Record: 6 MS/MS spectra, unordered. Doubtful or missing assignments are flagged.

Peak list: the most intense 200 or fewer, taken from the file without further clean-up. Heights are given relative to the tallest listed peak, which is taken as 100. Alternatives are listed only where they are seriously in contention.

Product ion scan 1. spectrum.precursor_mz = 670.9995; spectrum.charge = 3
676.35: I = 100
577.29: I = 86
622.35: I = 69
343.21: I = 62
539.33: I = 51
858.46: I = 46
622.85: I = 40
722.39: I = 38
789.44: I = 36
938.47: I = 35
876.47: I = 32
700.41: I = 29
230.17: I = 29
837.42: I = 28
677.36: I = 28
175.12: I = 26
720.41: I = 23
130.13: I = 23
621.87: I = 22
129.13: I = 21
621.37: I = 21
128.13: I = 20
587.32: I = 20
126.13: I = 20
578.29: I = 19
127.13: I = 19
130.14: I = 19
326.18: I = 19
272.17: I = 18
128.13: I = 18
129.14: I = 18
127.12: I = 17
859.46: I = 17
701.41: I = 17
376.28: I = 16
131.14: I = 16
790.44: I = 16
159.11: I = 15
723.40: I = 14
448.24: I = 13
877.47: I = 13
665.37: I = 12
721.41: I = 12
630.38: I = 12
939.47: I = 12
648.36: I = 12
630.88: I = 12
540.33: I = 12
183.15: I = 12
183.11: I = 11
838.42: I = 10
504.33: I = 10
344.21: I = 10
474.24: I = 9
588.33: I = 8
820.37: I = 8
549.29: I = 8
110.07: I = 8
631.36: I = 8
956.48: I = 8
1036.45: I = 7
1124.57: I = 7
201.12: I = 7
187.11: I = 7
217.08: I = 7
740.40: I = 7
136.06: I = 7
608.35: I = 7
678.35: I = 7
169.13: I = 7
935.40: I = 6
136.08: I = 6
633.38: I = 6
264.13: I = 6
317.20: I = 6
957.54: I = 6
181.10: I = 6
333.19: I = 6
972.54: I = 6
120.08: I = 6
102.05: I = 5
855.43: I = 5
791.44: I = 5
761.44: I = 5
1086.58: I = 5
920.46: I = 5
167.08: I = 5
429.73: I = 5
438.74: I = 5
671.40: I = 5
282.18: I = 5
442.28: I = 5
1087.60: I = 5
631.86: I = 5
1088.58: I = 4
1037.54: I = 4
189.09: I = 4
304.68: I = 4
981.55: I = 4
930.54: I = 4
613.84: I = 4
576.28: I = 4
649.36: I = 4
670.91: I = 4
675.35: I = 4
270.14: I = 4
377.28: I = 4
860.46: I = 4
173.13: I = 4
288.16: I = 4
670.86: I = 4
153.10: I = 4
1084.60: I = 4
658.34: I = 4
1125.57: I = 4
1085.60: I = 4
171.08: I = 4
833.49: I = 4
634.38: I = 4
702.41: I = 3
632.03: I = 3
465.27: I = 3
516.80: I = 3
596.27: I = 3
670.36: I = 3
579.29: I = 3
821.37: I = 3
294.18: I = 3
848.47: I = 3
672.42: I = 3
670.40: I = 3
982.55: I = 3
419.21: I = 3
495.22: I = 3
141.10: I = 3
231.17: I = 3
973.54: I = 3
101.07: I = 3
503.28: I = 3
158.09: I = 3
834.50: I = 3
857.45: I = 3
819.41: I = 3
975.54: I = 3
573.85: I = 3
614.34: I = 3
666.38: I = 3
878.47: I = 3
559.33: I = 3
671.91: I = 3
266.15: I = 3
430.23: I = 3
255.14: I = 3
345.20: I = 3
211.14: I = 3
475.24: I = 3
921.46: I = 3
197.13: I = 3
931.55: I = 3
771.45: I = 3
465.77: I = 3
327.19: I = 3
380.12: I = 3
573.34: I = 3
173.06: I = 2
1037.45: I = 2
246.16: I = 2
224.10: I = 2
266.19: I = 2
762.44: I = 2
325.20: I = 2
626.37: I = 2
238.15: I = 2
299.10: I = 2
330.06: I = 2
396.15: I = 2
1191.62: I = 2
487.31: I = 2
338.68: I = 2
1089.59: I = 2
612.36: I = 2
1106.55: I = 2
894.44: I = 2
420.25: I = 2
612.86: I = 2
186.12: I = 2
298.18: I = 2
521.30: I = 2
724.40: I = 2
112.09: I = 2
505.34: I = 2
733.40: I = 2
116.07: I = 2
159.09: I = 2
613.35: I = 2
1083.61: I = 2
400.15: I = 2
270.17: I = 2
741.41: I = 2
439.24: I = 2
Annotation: 676.35 b4; 577.29 b3; 343.21 y3; 539.33 y5; 858.46 b6-H2O; 722.39 y8-H3PO4; 789.44 b5; 938.47 y10-H3PO4; 876.47 b6; 230.17 whole tag; 837.42 y9-H3PO4; 677.36 b4 M+1; 175.12 y1; 130.13 tag reporter; 129.13 tag reporter; 128.13 tag reporter; 126.13 tag reporter; 578.29 b3 M+1; 127.13 tag reporter; 130.14 tag reporter; 326.18 y3-NH3; 128.13 tag reporter; 129.14 tag reporter; 127.12 tag reporter; 859.46 b6-H2O M+1; 131.14 tag reporter; 790.44 b5 M+1; 159.11 int SV-CO; 723.40 y8-H3PO4 M+1; 448.24 b2; 877.47 b6 M+1; 665.37 y7-H3PO4; 939.47 y10-H3PO4 M+1; 648.36 a4; 540.33 y5 M+1; 183.11 int LS-H2O; 838.42 y9-H3PO4 M+1; 344.21 y3 M+1; 820.37 y8; 549.29 a3; 1036.45 y10; 1124.57 y12-H3PO4; 201.12 int LS; 187.11 int SV; 217.08 int TD; 608.35 y6-H3PO4; 678.35 b4 M+2; 169.13 int PV-CO; 935.40 y9; 317.20 b1; 333.19 y7-H3PO4^2+; 102.05 immonium E; 791.44 b5 M+2; 761.44 a5; 442.28 y4; 1037.54 y11-H3PO4; 189.09 int TD-CO; 304.68 y6-H3PO4^2+; 649.36 a4 M+1; 270.14 int SVT-H2O; 860.46 b6-H2O M+2; 173.13 int LS-CO; 288.16 int SVT; 658.34 b4-H2O; 1125.57 y12-H3PO4 M+1; 579.29 b3 M+2; 821.37 y8 M+1; 294.18 int PVP; 848.47 a6; 419.21 y9-H3PO4^2+; 231.17 whole tag M+1; 158.09 y1-NH3; 975.54 b7; 666.38 y7-H3PO4 M+1; 878.47 b6 M+2; 197.13 int PV; 327.19 y3-NH3 M+1; 173.06 int DG; 1037.45 y10 M+1; 246.16 y2; 762.44 a5 M+1; 325.20 y3-H2O; 1191.62 b9; 420.25 a2; 724.40 y8-H3PO4 M+2; 112.09 immonium R-NH3; 270.17 y5^2+
First choice: (tmt)-SMEVLSVTDGGS(ph)PVPAR
Probability correct: 99%
Could also be: -

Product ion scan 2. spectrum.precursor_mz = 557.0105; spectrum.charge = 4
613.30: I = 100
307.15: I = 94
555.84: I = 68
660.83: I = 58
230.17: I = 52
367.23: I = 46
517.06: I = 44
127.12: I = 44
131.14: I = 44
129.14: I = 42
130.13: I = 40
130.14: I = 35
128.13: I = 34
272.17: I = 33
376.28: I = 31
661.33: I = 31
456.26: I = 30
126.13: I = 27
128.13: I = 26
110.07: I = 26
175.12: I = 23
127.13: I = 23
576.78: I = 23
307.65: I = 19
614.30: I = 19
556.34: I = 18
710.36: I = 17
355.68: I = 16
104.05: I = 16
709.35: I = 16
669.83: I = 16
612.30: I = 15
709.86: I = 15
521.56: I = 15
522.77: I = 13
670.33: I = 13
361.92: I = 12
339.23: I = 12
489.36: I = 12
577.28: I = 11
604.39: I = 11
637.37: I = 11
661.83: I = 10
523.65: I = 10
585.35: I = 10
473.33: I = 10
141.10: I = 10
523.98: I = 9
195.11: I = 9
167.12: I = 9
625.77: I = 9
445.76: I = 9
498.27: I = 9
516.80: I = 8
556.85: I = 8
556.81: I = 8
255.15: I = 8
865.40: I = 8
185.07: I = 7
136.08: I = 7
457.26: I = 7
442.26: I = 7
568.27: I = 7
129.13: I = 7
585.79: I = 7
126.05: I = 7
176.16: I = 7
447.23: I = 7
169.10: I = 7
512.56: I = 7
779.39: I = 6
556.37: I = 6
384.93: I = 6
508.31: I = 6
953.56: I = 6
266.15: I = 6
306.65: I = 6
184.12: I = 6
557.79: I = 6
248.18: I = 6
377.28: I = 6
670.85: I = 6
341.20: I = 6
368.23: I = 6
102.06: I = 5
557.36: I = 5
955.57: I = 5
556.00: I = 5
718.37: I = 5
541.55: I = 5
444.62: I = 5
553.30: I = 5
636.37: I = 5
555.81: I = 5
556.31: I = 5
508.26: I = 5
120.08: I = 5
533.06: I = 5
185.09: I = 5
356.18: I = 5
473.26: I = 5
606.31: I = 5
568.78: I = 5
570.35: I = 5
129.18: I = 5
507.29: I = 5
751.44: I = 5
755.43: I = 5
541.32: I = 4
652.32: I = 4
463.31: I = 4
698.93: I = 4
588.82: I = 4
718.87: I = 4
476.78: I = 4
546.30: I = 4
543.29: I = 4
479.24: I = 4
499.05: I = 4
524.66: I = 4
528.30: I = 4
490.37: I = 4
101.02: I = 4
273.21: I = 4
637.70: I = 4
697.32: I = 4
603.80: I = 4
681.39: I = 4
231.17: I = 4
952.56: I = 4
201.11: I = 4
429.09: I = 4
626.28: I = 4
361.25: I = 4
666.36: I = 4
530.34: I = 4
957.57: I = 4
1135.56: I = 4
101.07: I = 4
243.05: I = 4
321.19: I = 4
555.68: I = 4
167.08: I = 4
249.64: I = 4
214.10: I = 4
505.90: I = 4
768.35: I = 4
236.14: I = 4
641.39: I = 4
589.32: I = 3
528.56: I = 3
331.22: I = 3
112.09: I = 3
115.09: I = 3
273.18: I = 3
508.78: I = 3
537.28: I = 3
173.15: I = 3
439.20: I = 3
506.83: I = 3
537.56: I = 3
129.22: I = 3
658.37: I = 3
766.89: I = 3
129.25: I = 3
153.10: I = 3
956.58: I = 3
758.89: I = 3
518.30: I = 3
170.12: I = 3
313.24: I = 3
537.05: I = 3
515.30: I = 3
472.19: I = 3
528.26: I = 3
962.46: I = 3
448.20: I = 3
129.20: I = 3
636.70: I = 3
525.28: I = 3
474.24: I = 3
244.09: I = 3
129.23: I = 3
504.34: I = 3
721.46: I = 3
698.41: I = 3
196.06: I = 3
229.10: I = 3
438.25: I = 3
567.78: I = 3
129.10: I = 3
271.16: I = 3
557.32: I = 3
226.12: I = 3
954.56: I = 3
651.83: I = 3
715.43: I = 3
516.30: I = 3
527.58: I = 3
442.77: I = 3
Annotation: 613.30 b3; 307.15 b3^2+; 660.83 y12-H3PO4^2+; 230.17 whole tag; 367.23 b1; 127.12 tag reporter; 131.14 tag reporter; 129.14 tag reporter; 130.13 tag reporter; 130.14 tag reporter; 128.13 tag reporter; 272.17 y2; 661.33 y12-H3PO4^2+ M+1; 456.26 y4; 126.13 tag reporter; 128.13 tag reporter; 110.07 immonium H; 175.12 y1; 127.13 tag reporter; 576.78 y10-H3PO4^2+; 307.65 b3^2+ M+1; 614.30 b3 M+1; 710.36 b4; 355.68 b4^2+; 104.05 immonium M; 709.35 y13-H3PO4^2+; 612.30 y11-H3PO4^2+; 709.86 y13-H3PO4^2+ M+1; 339.23 a1; 577.28 y10-H3PO4^2+ M+1; 661.83 y12-H3PO4^2+ M+2; 141.10 int PA-CO; 195.11 int PP; 167.12 int PP-CO; 625.77 y10^2+; 498.27 b2; 255.15 y2-NH3; 457.26 y4 M+1; 129.13 tag reporter; 169.10 int PA; 266.15 int PPA; 184.12 b1^2+; 341.20 y3-H2O; 368.23 b1 M+1; 185.09 int PS; 356.18 b4^2+ M+1; 479.24 b7-H2O^2+; 231.17 whole tag M+1; 201.11 int PM-CO; 101.07 immonium Q; 167.08 int PS-H2O; 249.64 b2^2+; 505.90 y13^3+; 112.09 immonium R-NH3; 273.18 y2 M+1; 472.19 int PMQD; 528.26 y9-H3PO4^2+; 525.28 y5-H3PO4; 244.09 int QD; 229.10 int PM; 438.25 y4-H2O
First choice: (tmt)-HMDPPPAPMQDRS(ph)PSPR
Probability correct: 95%
Could also be: -

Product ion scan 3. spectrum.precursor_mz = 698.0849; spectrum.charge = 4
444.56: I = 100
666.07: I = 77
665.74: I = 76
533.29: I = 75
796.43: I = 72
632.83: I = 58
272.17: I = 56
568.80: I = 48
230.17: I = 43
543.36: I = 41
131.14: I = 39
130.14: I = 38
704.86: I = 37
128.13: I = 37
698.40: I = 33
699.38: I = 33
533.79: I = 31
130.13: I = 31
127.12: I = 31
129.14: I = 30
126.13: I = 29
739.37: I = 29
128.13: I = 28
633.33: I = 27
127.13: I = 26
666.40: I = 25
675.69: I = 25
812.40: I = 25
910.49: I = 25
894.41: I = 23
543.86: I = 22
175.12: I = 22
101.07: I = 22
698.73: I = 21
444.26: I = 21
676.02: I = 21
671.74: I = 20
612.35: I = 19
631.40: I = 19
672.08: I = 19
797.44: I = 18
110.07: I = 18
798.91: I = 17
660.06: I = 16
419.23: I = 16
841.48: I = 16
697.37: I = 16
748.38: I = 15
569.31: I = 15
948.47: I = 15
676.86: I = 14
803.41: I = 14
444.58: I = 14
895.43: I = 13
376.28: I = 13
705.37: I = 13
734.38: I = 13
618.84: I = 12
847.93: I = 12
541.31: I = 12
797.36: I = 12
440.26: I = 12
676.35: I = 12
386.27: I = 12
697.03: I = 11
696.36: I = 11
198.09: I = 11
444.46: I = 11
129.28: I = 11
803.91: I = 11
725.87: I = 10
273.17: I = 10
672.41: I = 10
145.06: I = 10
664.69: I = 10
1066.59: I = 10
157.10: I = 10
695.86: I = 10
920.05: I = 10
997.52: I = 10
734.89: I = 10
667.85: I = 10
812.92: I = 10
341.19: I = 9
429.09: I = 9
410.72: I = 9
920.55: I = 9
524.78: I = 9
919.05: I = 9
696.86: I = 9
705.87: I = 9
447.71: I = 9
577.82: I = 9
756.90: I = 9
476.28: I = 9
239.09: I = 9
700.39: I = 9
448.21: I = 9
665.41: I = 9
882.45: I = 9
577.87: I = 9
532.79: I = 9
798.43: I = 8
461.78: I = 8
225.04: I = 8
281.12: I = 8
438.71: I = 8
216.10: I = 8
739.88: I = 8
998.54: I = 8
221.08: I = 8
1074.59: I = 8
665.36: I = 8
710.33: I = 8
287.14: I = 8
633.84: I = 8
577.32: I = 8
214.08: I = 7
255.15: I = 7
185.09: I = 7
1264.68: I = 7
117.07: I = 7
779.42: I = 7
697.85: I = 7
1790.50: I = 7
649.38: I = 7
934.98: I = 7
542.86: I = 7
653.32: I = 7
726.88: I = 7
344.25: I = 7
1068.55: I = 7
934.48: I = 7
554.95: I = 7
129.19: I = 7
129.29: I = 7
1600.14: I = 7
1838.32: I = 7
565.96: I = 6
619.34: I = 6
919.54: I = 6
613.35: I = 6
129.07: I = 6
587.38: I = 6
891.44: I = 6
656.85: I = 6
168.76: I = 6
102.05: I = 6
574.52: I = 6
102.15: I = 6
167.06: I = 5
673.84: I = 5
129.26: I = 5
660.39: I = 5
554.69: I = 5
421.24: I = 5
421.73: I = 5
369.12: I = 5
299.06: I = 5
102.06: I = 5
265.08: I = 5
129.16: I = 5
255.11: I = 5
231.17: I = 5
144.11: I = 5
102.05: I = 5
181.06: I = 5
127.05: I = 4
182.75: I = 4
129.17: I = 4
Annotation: 533.29 b7^2+; 796.43 y8-H3PO4; 632.83 b9^2+; 272.17 y2; 568.80 b8^2+; 230.17 whole tag; 131.14 tag reporter; 130.14 tag reporter; 704.86 b11^2+; 128.13 tag reporter; 533.79 b7^2+ M+1; 130.13 tag reporter; 127.12 tag reporter; 129.14 tag reporter; 126.13 tag reporter; 739.37 b12-H2O^2+; 128.13 tag reporter; 633.33 b9^2+ M+1; 127.13 tag reporter; 812.40 b13^2+; 894.41 y8; 175.12 y1; 101.07 immonium Q; 612.35 y6-H3PO4; 797.44 y8-H3PO4 M+1; 110.07 immonium H; 419.23 b5^2+; 748.38 b12^2+; 569.31 b8^2+ M+1; 948.47 b16^2+; 803.41 b13-H2O^2+; 705.37 b11^2+ M+1; 847.93 b14^2+; 541.31 y5-H3PO4; 797.36 y7; 440.26 y4-H3PO4; 386.27 b1; 696.36 b11-NH3^2+; 198.09 int QS-H2O; 803.91 b13-H2O^2+ M+1; 273.17 y2 M+1; 145.06 int SG; 157.10 int PS-CO; 695.86 b11-H2O^2+; 997.52 y10-H3PO4; 667.85 b10-NH3^2+; 341.19 y3-H3PO4; 410.72 b5-NH3^2+; 524.78 b7-NH3^2+; 696.86 b11-NH3^2+ M+1; 705.87 b11^2+ M+2; 447.71 y8^2+; 448.21 y8^2+ M+1; 882.45 b15-H2O^2+; 216.10 int QS; 739.88 b12-H2O^2+ M+1; 710.33 y6; 287.14 int AQS; 633.84 b9^2+ M+2; 255.15 y2-NH3; 185.09 int PS; 117.07 int SG-CO; 1068.55 y11-H3PO4; 613.35 y6-H3PO4 M+1; 891.44 b15^2+; 102.05 immonium E; 231.17 whole tag M+1; 127.05 int SG-H2O
First choice: (tmt)-REHANIDAQSGSQASNPSATVS(ph)PR
Probability correct: 99%
Could also be: -

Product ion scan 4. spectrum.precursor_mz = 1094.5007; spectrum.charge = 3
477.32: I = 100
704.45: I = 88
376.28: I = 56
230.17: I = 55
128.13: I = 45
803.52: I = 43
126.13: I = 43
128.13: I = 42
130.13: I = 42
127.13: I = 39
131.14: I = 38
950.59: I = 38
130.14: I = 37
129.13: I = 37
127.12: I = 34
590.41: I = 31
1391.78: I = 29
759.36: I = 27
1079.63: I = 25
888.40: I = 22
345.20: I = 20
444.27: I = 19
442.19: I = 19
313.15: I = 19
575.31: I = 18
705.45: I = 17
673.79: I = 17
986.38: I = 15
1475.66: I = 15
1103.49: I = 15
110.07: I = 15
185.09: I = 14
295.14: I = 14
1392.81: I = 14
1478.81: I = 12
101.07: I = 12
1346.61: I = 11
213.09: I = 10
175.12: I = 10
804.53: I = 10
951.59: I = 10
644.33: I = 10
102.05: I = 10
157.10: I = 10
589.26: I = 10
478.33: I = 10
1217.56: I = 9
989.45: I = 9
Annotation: 477.32 y2; 704.45 y4; 376.28 y1; 230.17 whole tag; 128.13 tag reporter; 803.52 y5; 126.13 tag reporter; 128.13 tag reporter; 130.13 tag reporter; 127.13 tag reporter; 131.14 tag reporter; 950.59 y6; 130.14 tag reporter; 129.13 tag reporter; 127.12 tag reporter; 590.41 y3; 1391.78 y10; 759.36 b5-H3PO4; 1079.63 y7; 888.40 b6-H3PO4; 345.20 b1; 444.27 b2; 442.19 int PSQE; 313.15 int PSQ; 575.31 b3; 705.45 y4 M+1; 986.38 b6; 1103.49 b8-H3PO4; 185.09 int SP; 295.14 int PSQ-H2O; 1478.81 y11; 101.07 immonium Q; 804.53 y5 M+1; 951.59 y6 M+1; 644.33 b4-H3PO4; 102.05 immonium E; 157.10 int SP-CO; 589.26 int PSQEF; 478.33 y2 M+1; 989.45 b7-H3PO4
First choice: (tmt)-DVMS(ph)DETNNEETESPSQEFVNITK(tmt)
Probability correct: 99%
Could also be: -

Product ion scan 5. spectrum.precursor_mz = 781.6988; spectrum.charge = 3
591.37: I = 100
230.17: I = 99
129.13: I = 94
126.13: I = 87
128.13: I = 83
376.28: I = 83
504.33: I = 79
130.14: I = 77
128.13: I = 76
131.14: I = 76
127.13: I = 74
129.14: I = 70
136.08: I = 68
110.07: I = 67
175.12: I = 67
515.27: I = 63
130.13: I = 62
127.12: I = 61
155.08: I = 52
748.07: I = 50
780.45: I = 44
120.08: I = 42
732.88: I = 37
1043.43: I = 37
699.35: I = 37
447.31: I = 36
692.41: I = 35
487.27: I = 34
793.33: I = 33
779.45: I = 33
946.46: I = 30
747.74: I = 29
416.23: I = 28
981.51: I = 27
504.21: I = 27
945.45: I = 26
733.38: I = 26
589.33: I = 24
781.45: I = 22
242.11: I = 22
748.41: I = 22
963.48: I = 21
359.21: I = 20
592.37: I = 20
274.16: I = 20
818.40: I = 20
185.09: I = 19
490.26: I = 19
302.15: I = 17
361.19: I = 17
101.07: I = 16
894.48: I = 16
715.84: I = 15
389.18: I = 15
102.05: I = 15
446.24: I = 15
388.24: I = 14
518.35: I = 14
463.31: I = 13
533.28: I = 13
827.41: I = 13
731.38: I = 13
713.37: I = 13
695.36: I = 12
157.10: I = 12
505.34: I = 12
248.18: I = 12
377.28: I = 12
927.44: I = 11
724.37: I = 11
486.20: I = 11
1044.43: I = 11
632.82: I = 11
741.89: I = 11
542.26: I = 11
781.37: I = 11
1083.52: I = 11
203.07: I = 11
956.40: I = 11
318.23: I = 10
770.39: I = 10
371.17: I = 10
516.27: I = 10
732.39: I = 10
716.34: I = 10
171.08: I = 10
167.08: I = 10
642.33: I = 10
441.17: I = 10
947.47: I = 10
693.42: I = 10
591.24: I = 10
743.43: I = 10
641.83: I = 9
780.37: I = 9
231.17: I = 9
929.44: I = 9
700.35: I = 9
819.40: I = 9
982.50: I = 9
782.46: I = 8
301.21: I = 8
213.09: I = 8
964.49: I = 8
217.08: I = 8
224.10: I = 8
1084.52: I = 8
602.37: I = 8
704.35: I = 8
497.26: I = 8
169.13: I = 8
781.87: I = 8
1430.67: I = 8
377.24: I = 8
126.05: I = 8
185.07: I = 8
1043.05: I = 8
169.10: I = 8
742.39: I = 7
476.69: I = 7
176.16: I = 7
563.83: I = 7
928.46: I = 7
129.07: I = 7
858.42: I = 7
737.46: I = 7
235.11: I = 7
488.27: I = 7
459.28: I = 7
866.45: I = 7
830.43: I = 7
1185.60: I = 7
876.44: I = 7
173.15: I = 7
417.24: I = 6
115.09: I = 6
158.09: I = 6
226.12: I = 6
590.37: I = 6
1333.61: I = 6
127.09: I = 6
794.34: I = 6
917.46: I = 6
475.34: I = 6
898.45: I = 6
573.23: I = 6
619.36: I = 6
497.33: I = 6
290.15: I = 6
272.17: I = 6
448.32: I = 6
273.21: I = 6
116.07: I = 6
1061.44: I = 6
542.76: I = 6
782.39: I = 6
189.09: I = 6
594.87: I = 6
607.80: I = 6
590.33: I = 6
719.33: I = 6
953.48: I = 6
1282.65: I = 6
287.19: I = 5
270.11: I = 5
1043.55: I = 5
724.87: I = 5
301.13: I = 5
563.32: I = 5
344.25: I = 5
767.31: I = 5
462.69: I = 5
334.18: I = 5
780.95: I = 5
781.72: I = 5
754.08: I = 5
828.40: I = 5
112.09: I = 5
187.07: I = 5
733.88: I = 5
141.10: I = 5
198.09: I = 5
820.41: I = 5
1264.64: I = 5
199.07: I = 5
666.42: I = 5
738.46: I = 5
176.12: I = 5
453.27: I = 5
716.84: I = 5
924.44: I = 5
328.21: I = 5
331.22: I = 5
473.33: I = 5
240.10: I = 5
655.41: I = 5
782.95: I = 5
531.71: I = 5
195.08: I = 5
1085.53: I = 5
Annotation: 591.37 y4; 230.17 whole tag; 129.13 tag reporter; 126.13 tag reporter; 128.13 tag reporter; 376.28 y1; 504.33 y3; 130.14 tag reporter; 128.13 tag reporter; 131.14 tag reporter; 127.13 tag reporter; 129.14 tag reporter; 136.08 immonium Y; 515.27 b3-H2O; 130.13 tag reporter; 127.12 tag reporter; 120.08 immonium F; 1043.43 b7-H2O; 447.31 y2; 692.41 y5; 779.45 y6; 981.51 y8; 504.21 int PGFSD; 242.11 int SPG; 359.21 b1; 592.37 y4 M+1; 302.15 int PGF; 894.48 y7; 389.18 int SPGF; 102.05 immonium E; 446.24 b2; 533.28 b3; 731.38 b5; 713.37 b5-H2O; 505.34 y3 M+1; 377.28 y1 M+1; 1044.43 b7-H2O M+1; 632.82 y11-H2O^2+; 956.40 b6-H2O; 516.27 b3-H2O M+1; 732.39 b5 M+1; 642.33 y11^2+ M+1; 693.42 y5 M+1; 591.24 int PGFSDS; 641.83 y11^2+; 231.17 whole tag M+1; 224.10 int SPG-H2O; 1185.60 y10; 448.32 y2 M+1; 1061.44 b7; 1282.65 y11; 1264.64 y11-H2O; 331.22 a1
First choice: (tmt)-ESSPTY(ph)SPGFSDSTSGAK(tmt)
Probability correct: 50%
Could also be: (tmt)-ESS(ph)PTYSPGFSDSTSGAK(tmt) (30%); (tmt)-ESSPTYS(ph)PGFSDSTSGAK(tmt) (10%); (tmt)-ESSPT(ph)YSPGFSDSTSGAK(tmt) (5%)

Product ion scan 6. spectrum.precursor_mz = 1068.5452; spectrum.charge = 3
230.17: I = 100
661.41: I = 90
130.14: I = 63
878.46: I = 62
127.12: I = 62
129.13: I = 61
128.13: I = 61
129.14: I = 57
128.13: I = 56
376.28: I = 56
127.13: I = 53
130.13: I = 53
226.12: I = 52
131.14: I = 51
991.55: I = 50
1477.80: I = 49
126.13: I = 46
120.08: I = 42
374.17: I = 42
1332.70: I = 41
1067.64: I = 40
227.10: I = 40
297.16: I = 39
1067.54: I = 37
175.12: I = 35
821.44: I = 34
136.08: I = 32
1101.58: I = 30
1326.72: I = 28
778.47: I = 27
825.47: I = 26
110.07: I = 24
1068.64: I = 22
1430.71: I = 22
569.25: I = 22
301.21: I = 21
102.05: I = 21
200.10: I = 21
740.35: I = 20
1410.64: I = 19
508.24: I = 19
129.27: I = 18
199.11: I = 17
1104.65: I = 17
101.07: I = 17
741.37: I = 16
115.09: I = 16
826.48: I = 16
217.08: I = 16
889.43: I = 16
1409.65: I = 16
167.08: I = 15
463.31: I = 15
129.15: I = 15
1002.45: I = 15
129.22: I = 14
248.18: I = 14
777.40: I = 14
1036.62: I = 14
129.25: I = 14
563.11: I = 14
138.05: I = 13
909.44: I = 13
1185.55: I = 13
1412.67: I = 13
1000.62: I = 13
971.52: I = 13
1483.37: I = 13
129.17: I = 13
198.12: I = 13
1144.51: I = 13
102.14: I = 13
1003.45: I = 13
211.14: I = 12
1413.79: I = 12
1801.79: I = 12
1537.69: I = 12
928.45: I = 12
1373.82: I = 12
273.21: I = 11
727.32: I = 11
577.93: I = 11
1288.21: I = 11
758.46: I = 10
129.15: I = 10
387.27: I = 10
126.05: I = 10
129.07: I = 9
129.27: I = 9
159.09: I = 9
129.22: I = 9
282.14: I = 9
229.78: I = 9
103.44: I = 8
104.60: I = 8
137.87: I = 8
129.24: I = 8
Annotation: 230.17 whole tag; 661.41 y4; 130.14 tag reporter; 878.46 y6; 127.12 tag reporter; 129.13 tag reporter; 128.13 tag reporter; 129.14 tag reporter; 128.13 tag reporter; 376.28 y1; 127.13 tag reporter; 130.13 tag reporter; 131.14 tag reporter; 991.55 y7; 1477.80 y11; 126.13 tag reporter; 120.08 immonium F; 374.17 int PEF; 1332.70 b11-H3PO4; 297.16 int PQA; 821.44 y5; 136.08 immonium Y; 301.21 b1; 102.05 immonium E; 101.07 immonium Q; 463.31 y2; 1412.67 b11-H2O; 928.45 b6; 273.21 a1
First choice: (tmt)-APSYS(ph)ISSTLNPQAPEFILGC(cam)PTSK(tmt)
Probability correct: 50%
Could also be: (tmt)-APS(ph)YSISSTLNPQAPEFILGC(cam)PTSK(tmt) (25%); (tmt)-APSY(ph)SISSTLNPQAPEFILGC(cam)PTSK(tmt) (10%)

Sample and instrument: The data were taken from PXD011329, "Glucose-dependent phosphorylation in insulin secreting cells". This one is from Rattus norvegicus. The sample was digested using trypsin. The data come from LTQ Orbitrap Elite.